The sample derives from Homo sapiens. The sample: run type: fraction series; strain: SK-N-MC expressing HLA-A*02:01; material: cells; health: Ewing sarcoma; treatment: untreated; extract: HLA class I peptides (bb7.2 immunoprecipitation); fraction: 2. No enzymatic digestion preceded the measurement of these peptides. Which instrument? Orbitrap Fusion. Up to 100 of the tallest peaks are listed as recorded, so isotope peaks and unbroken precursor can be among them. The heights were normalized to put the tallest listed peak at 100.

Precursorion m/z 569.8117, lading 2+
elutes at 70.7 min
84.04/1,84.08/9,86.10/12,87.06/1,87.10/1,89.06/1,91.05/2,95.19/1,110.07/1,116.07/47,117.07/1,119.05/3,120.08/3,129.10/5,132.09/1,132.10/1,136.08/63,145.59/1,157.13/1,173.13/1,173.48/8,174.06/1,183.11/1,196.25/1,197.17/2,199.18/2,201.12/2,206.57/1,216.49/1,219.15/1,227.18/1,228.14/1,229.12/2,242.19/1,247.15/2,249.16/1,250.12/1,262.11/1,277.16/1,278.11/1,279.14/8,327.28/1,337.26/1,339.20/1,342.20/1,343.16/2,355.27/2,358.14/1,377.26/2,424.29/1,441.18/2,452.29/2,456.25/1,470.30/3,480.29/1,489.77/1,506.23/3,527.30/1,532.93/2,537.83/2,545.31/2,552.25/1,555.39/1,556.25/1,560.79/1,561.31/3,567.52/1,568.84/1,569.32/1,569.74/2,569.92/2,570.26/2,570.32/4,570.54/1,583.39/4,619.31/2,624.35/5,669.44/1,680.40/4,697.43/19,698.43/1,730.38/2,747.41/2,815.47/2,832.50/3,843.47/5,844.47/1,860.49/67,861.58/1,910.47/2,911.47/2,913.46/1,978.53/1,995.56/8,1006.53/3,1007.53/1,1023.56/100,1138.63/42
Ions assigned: 1023.56 b8, 860.49 b7, 136.08 imm Y, 116.07 y1, 1138.63 p, 697.43 b6, 86.10 imm L/I, 84.08 imm K-NH3, 279.14 y2, 995.56 a8, 843.47 b7-NH3, 680.40 b6-NH3, 583.39 b5, 832.50 a7, 470.30 b4, 561.31 p-NH3 2+, 506.23 int. DINY, 1006.53 b8-NH3, 452.29 b4-H2O, 441.18 int. NYY, 229.12 int. ID, 201.12 int. ID-CO, 199.18 int. II-CO, 343.16 int. DIN, 355.27 b3, 227.18 int. II, 1007.53 b8-NH3 M+1, 556.25 y4, 337.26 b3-H2O, 250.12 int. NY-CO, 228.14 int. IN, 669.44 a6, 456.25 int. IDIN, 555.39 a5, 242.19 b2, 278.11 int. NY, 342.20 int. IID, 327.28 a3, 87.06 imm N, 698.43 b6 M+1, 87.10 imm L/I M+1, 844.47 b7-NH3 M+1
Call: KIIDINYYP
Confidence: 99%
Modifications: none; Elemental formula: C55H83N11O15; Calculated monoisotopic mass: 1137.6070 Da; Bond coverage: 7 of 8; Species: Homo sapiens; Neutral mass: 1137.609 Da